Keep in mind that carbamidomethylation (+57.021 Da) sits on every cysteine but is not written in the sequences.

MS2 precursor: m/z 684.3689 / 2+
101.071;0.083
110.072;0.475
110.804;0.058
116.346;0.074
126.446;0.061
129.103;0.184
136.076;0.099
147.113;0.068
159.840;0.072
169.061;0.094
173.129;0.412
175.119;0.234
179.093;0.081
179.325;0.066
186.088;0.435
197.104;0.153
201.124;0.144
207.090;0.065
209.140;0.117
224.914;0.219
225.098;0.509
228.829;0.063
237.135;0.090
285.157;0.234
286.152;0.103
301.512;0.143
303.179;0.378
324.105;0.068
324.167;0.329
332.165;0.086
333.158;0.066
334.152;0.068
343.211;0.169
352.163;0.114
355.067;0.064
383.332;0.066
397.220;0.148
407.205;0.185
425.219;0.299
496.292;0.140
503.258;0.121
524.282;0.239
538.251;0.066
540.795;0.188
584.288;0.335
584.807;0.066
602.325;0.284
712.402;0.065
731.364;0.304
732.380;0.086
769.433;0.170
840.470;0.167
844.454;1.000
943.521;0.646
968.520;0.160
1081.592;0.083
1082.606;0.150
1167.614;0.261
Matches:
#1 TVSHVLEVAEQR (confidence 99%)
Mods: none
Elemental formula: C58H98N18O20
Calculated mass: 1366.7205 Da
Backbone bonds with an ion: 9 of 11
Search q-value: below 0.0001
Residues whose order the peaks leave open: T1-V2, A9-E10
Peak annotations: 101.07 = Imm-Q | 110.07 = Imm-H | 173.13 = a2 | 175.12 = y1 | 197.10 = int SH-CO | 201.12 = b2 | 207.09 = int SH-H2O | 209.14 = int HV-CO | 225.10 = int SH | 237.14 = int HV | 286.15 = y2-NH3 | 303.18 = y2 | 324.17 = int VSH | 397.22 = a4 | 407.21 = b4-H2O | 425.22 = b4 | 496.29 = a5 | 503.26 = y4 | 524.28 = b5 | 540.80 = y9^2 | 602.33 = y5 | 731.36 = y6 | 844.45 = y7 | 943.52 = y8 | 1167.61 = y10

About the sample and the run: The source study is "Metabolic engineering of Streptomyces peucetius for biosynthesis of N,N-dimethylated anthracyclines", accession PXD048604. The sample was prepared from Streptomyces peucetius subsp. caesius. enzyme=trypsin. Spectra were recorded on Q Exactive HF using HCD fragmentation.